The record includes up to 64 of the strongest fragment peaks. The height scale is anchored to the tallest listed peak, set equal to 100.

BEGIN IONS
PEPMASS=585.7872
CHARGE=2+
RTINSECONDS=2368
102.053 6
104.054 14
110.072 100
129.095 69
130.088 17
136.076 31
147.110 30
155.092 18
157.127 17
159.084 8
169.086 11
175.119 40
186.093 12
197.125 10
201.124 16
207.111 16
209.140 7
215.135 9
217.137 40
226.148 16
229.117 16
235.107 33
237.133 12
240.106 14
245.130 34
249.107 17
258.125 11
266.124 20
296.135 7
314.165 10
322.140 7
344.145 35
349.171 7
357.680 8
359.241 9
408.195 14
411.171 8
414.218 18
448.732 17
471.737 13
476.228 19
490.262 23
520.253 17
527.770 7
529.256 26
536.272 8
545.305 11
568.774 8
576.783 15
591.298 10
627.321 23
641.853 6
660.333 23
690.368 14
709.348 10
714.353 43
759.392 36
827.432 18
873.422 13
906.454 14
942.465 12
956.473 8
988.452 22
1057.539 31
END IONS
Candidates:
- LDDLSHTVDR	0.90
Mods: none | Calculated monoisotopic mass: 1169.5677 Da | Mass error: -6.7 ppm | Matched intensity: 33% | Backbone bonds with an ion: 6 of 9 | Organism: Gallus gallus | Precursor neutral mass: 1169.560 Da | Stretches of unproven order: L1-D2, T7-D9
Assignments: 175.12 (y1+), 490.26 (y4+), 627.32 (y5+), 314.17 (y5++), 714.35 (y6+), 357.68 (y6++), 827.43 (y7+), 414.22 (y7++), 942.47 (y8+), 471.74 (y8++), 229.12 (b2+), 344.15 (b3+), 349.17 (y6-NH3++), 201.12 (a2+), 576.78 (p-H2O++), 110.07 (immonium H)
Likely also present: LTEHVELSDK/2 at m/z 585.80, with 591.30 (y5+), 690.37 (y6+), 709.35 (b6+), 956.47 (y8+)

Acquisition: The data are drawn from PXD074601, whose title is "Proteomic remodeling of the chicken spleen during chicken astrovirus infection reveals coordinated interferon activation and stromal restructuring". Taxonomy: Gallus gallus. The sample: strain: specific-pathogen-free White Leghorn; material: spleen; time: 4 days post-infection. Digested with trypsin. Measurements were performed with Q Exactive as the instrument.